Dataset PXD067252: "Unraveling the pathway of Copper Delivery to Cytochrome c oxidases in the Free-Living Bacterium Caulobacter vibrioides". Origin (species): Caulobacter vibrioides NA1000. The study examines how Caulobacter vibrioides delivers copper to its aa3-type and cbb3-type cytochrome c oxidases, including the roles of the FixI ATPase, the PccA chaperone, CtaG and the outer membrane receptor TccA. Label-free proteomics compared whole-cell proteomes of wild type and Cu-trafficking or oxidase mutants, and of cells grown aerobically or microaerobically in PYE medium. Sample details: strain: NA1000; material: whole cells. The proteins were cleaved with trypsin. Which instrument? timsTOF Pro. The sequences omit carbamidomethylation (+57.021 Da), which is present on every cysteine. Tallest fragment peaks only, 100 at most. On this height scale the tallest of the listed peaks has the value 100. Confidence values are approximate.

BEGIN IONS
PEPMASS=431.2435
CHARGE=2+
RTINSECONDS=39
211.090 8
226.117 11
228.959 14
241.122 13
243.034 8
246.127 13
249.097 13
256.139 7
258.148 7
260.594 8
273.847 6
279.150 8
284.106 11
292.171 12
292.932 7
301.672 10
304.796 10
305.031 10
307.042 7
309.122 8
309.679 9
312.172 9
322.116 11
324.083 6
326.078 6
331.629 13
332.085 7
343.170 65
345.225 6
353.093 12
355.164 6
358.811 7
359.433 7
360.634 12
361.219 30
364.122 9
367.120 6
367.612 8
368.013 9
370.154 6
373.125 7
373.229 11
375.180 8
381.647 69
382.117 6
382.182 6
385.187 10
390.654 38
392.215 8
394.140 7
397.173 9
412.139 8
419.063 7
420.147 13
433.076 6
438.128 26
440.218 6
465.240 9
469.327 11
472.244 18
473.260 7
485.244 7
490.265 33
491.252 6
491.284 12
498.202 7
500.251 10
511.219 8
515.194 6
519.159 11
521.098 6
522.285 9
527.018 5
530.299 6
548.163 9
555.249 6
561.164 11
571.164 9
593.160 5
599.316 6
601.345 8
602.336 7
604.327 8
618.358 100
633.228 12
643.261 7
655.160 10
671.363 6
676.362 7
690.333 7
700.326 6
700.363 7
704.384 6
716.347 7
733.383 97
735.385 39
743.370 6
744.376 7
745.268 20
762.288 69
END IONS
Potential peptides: {"KDKEVSR": 0.95}
Modified residues: none
Precursor mass error: +1.0 ppm
Matched intensity: 23%
Cleavages seen: 4 of 6
Source protein: DNA topoisomerase 4 subunit B (parE, O54479)
Residues: 447-453
Protein's organism: Caulobacter vibrioides
Measured neutral mass: 860.472 Da
Residues whose order the peaks leave open: V5-R7
Annotated peaks: 226.117 b2-H2O | 309.679 y5(2+) | 361.219 y3 | 472.244 y4-H2O | 490.265 y4 | 618.358 y5 | 716.347 y6-NH3 | 733.383 y6